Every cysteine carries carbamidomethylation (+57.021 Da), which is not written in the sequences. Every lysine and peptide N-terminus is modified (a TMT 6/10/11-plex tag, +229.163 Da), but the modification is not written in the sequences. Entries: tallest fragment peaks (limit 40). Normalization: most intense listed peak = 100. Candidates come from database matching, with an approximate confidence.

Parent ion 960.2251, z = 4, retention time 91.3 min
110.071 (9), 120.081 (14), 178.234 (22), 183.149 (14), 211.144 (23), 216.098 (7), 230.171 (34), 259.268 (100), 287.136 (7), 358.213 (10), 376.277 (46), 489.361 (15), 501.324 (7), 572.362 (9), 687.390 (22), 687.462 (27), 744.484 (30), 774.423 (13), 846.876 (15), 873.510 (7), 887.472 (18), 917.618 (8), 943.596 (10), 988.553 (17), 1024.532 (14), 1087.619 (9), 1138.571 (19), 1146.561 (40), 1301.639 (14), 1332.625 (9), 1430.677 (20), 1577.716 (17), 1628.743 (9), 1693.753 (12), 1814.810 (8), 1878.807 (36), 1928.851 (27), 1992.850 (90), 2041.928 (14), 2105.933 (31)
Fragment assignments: immonium H 110.071, immonium F 120.081, SQ internal 216.098, whole tag 230.171, SQA internal 287.136, y1 376.277, y2 489.361, b3 501.324, b4 572.362, b5 687.390, y4 687.462, y5 744.484, b13^2+ 846.876, b7 887.472, y7 988.553, b8 1024.532, y8 1087.619, b9 1138.571, b10 1301.639, b11 1430.677, b12 1577.716, b13-CH4SO 1628.743, b15-CH4SO 1814.810, b15 1878.807, b16-CH4SO 1928.851, b16 1992.850, b17-CH4SO 2041.928, b17 2105.933
First choice: SAIAN[+0.9840]AEHNYEM[+15.9949]DAN[+0.9840]NLVISQAFVDEGPTLK [about even] / SAIAN[+0.9840]AEHNYEM[+15.9949]DANN[+0.9840]LVISQAFVDEGPTLK [about even]
Positional isomers that this scan does not fully resolve.
Precursor neutral mass: 3836.871 Da

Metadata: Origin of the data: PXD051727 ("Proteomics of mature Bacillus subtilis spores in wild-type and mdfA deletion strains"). The biological material was derived from Bacillus subtilis PY79. Sample conditions: strain: PY79; material: mature spores; extract: high pH reversed-phase peptide fraction; fraction: 3. The digest was prepared with trypsin. The data come from Orbitrap Fusion.